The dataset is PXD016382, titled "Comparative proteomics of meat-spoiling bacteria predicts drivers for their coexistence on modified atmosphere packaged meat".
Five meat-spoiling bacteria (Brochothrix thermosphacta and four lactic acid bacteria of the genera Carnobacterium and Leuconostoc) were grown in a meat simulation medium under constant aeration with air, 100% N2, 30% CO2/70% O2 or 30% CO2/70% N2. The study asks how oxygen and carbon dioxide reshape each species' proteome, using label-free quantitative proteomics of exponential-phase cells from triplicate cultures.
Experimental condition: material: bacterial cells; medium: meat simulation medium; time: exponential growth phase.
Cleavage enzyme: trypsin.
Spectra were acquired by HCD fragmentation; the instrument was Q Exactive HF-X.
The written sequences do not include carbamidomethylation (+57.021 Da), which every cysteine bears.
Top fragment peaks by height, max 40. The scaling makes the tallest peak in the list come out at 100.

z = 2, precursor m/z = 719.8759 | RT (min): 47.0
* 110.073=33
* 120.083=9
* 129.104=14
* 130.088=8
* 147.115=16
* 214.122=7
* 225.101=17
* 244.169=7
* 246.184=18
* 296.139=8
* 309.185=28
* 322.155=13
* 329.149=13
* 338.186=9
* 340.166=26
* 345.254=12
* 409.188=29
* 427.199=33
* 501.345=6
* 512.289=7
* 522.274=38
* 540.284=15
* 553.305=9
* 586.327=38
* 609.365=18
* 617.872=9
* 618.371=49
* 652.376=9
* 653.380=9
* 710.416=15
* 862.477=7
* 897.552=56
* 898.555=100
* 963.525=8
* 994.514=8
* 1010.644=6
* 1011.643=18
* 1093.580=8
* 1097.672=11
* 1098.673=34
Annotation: imm(F) = 120.08; y1-H2O = 129.10; y1-NH3 = 130.09; y1 = 147.12; b2 = 214.12; b3 = 329.15; y5 = 586.33; y7 = 862.48; y8 = 963.53
Leading candidate: VNDFTYIPVDQK
P(correct): 90%
PTMs: none; Share of listed intensity explained: 15%; Protein's organism: Carnobacterium maltaromaticum; Measured neutral mass: 1437.737 Da
Likely also present: TTHSIPDALGVVVK [z=2] - y2 = 246.18; b3 = 340.17; y3 = 345.25; b4 = 427.20; y5 = 501.35; b5 = 540.28; y9 = 897.55; y11 = 1097.67